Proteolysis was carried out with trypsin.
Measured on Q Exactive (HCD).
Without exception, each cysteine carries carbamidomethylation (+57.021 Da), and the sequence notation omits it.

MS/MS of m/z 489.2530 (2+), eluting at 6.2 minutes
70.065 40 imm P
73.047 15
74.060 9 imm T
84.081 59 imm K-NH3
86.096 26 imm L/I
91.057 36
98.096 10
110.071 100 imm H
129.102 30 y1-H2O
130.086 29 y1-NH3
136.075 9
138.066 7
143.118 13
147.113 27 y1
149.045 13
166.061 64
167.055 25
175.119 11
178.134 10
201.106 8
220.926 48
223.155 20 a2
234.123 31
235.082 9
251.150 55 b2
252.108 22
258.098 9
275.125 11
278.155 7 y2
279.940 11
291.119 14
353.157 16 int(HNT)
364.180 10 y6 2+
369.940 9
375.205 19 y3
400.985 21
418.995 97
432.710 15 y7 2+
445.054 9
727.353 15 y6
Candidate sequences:
1. IHHNTPMK (firm, 99%)
Formula: C42H68N14O11S; Theoretical neutral mass: 976.4913 Da; Precursor mass error: +0.2 ppm; Explained intensity: 48%; Cleavages seen: 5 of 7; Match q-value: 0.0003; Observed mass: 976.491 Da